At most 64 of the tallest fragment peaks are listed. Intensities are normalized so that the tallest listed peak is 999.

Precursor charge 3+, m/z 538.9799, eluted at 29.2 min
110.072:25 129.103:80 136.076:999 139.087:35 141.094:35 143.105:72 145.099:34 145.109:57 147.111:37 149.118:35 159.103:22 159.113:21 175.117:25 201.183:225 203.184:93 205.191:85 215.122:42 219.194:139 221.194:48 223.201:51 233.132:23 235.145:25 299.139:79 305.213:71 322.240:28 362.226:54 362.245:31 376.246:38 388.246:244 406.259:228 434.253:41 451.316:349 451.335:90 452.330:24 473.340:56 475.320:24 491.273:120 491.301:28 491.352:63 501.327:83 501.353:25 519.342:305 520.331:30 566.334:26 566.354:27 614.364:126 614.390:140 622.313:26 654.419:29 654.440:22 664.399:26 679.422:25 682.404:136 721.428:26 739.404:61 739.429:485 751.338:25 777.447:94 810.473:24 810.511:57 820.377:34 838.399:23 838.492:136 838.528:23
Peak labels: 451.316 y1, 777.447 y3, 406.259 b1, 519.342 b2, 682.404 b3, 739.429 b4, 838.492 b5, 501.327 b2-H2O, 664.399 b3-H2O, 491.352 a2, 654.419 a3, 136.076 imm(Y), 305.213 cleaved tag
Likeliest peptide: (+304.21)-TLYGVYYK(+304.21)
ID confidence: 99%
Elemental formula: C64[13C]14H119N15[15N]2O19
Monoisotopic mass: 1613.9279 Da
Precursor error: -6.2 ppm
Bond coverage: 6 of 7
Source protein: Colipase (YPEL2, A0ABI8A3J2)

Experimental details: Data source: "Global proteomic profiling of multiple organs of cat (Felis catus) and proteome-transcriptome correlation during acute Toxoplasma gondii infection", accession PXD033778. The sample comes from Felis catus. Sample conditions: time: 7 days post-infection. Protease: trypsin. Note that the instrument was TripleTOF 5600.